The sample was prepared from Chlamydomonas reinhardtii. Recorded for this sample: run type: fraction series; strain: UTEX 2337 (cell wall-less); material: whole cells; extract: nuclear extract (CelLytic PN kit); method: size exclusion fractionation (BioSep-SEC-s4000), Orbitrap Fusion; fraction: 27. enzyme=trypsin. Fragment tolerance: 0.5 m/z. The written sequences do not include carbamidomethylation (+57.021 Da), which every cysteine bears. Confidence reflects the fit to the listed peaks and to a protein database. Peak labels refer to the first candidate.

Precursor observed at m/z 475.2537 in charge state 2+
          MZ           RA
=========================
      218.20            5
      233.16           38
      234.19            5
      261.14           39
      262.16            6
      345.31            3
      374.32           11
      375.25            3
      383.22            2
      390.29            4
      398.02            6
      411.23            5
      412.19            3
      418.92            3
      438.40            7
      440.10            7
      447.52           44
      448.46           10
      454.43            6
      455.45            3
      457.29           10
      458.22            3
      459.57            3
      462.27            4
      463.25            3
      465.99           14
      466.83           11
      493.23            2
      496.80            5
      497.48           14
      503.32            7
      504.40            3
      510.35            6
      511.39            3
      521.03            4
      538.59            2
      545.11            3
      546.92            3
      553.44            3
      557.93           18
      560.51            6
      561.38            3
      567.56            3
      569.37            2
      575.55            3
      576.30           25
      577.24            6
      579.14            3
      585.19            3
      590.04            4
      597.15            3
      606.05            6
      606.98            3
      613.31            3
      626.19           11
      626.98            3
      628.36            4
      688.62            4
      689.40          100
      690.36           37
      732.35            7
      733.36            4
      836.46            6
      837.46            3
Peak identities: 218.20 y2; 233.16 a2; 261.14 b2; 374.32 b3; 375.25 b3 M+1; 390.29 y4; 503.32 b4; 576.30 y6; 577.24 y6 M+1; 689.40 y7; 690.36 y7 M+1; 732.35 b7; 733.36 b7 M+1; 836.46 y8; 837.46 y8 M+1
Call: LFLEGGDAK [very high]
Modifications: none | Formula: C43H68N10O14 | Theoretical neutral mass: 948.4916 Da | Precursor mass error: +1.3 ppm | Share of listed intensity explained: 51% | Cleavages seen: 6 of 8 | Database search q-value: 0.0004 | Protein match: TRUD domain-containing protein (CHLRE_01g007651v5, A0A2K3E560) | Species: Chlamydomonas reinhardtii | Measured neutral mass: 948.493 Da | Order not fixed by the main ion series: G6-D7, A8-K9